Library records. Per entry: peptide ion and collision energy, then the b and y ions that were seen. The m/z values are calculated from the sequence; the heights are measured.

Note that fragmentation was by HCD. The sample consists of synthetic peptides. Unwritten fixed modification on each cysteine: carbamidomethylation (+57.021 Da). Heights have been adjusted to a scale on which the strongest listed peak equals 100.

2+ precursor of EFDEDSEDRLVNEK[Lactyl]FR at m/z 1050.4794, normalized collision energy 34
175.119	28	y1
277.118	2	b2
322.187	8	y2
392.145	2	b3
522.303	17	y3
567.325	71	y8^2
624.838	24	y9^2
651.346	6	y4
689.360	2	y10^2
732.876	100	y11^2
765.389	16	y5
790.389	15	y12^2
854.910	65	y13^2
864.457	14	y6
912.424	7	y14^2
977.541	16	y7
985.958	14	y15^2
1123.417	5	b9
1133.643	3	y8
1236.501	3	b10
1335.570	4	b11
1449.613	3	b12
1578.655	10	b13
1778.771	3	b14
1925.840	3	b15

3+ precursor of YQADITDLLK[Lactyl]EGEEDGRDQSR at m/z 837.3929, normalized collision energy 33
175.119	10	y1
292.129	38	b2
331.172	2	y5^2
359.683	2	y6^2
363.166	7	b3
390.210	16	y3
417.197	2	y7^2
478.193	8	b4
481.718	2	y8^2
505.237	2	y4
574.750	8	y10^2
591.277	1	b5
639.271	7	y11^2
718.359	16	y6
739.329	9	y12^2
795.871	11	y13^2
833.386	1	y7
852.413	28	y14^2
909.927	14	y15^2
960.451	42	y16^2
962.429	1	y8
1016.993	38	y17^2
1074.506	27	y18^2
1110.025	100	y19^2
1148.493	2	y10
1174.054	3	y20^2

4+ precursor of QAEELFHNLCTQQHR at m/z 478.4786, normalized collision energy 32
156.593	19	y2^2
175.119	81	y1
190.103	1	y4^3
200.103	16	b2
220.622	3	y3^2
284.651	5	y4^2
312.178	73	y2
314.824	1	y7^3
329.146	1	b3
335.175	16	y5^2
398.525	71	y9^3
415.190	28	y6^2
440.236	100	y3
447.547	47	y10^3
458.188	2	b4
471.732	11	y7^2
485.242	19	y11^3
528.256	17	y12^3
528.754	45	y8^2
541.767	7	b9^2
568.295	72	y4
571.271	10	y13^3
571.272	10	b5
597.283	78	y9^2
621.782	3	b10^2
669.343	55	y5
670.817	30	y10^2
672.306	10	b11^2
718.341	2	b6
727.359	38	y11^2
791.881	10	y12^2
829.373	30	y6
856.402	4	y13^2
942.457	7	y7
1056.500	14	y8
1453.712	1	y11

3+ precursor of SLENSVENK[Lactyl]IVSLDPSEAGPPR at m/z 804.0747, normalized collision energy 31
175.119	59	y1
201.123	46	b2
330.166	38	b3
357.182	4	y7^2
369.224	15	y3
405.709	23	y8^2
426.246	21	y4
444.209	21	b4
463.222	3	y9^2
497.283	20	y5
531.241	17	b5
537.259	8	b9^2
593.801	2	b10^2
626.326	8	y6
630.309	6	b6
643.335	2	b11^2
686.851	2	b12^2
713.358	18	y7
759.352	5	b7
810.410	100	y8
873.395	10	b8
890.957	1	y16^2
925.437	38	y9
1073.511	14	b9
1118.553	2	b21^2
1125.553	18	y11
1186.595	3	b10
1224.622	22	y12
1285.663	2	b11

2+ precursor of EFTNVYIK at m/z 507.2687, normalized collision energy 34
147.113	100	y1
260.197	58	y2
277.118	8	b2
369.213	2	y6^2
423.260	68	y3
522.329	36	y4
636.372	41	y5
737.419	68	y6
884.488	4	y7

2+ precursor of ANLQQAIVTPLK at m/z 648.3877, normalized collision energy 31
147.113	51	y1
186.087	100	b2
260.197	4	y2
299.171	42	b3
357.250	54	y3
427.230	4	b4
458.297	44	y4
555.289	1	b5
557.366	31	y5
626.326	29	b6
670.450	10	y6
739.410	2	b7
741.487	27	y7
869.545	15	y8
997.604	16	y9
1036.579	1	b10
1110.688	9	y10

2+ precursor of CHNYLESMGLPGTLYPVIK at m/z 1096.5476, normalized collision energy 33
147.113	13	y1
260.197	30	y2
298.097	100	b2
412.140	56	b3
456.318	93	y4
575.203	34	b4
619.381	24	y5
688.287	19	b5
732.465	7	y6
817.330	20	b6
904.362	8	b7
987.587	48	y9
1035.402	5	b8
1092.424	20	b9
1157.693	17	y11
1205.508	37	b10
1375.765	9	y13
1504.808	9	y14

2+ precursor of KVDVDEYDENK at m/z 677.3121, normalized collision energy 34
147.113	22	y1
228.171	14	b2
261.156	47	y2
343.198	20	b3
390.198	24	y3
442.266	10	b4
505.225	27	y4
557.293	17	b5
668.289	25	y5
686.336	12	b6
797.331	26	y6
849.399	10	b7
912.358	43	y7
964.426	28	b8
1011.427	28	y8
1093.468	13	b9
1126.453	100	y9
1207.511	8	b10
1225.522	52	y10

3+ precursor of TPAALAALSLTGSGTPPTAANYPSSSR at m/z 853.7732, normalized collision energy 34
175.119	7	y1
199.108	8	b2
262.151	2	y2
270.145	9	b3
341.182	15	b4
349.183	3	y3
436.215	2	y4
441.209	1	y8^2
454.266	8	b5
525.303	13	b6
533.268	32	y5
575.778	13	y11^2
596.340	16	b7
624.304	100	y12^2
674.828	1	y13^2
696.331	12	y6
709.424	11	b8
796.456	7	b9
810.374	14	y7
881.411	18	y8
909.540	2	b10
952.448	16	y9
1010.588	1	b11
1053.496	14	y10
1150.549	44	y11
1247.601	73	y12
1348.649	2	y13
1405.671	3	y14
1492.703	1	y15
1549.724	1	y16
1650.772	1	y17

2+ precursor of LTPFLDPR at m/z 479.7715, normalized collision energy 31
175.119	8	y1
215.139	12	b2
272.172	100	y2
312.192	1	b3
372.706	8	y6^2
387.199	1	y3
423.229	1	y7^2
459.260	1	b4
500.283	5	y4
647.351	6	y5
687.371	1	b6
744.404	22	y6
845.452	1	y7

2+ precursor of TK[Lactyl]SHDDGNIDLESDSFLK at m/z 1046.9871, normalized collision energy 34
147.113	86	y1
260.197	100	y2
302.171	68	b2
389.203	28	b3
407.265	31	y3
494.297	88	y4
526.262	23	b4
578.249	81	b10^2
696.356	28	y6
756.316	41	b6
825.399	28	y7
896.405	29	y16^2
927.380	29	b8
938.483	60	y8
1040.464	66	b9
1053.510	48	y9
1155.491	78	b10
1268.575	28	b11
1337.658	29	y12
1452.685	32	y13
1567.712	33	y14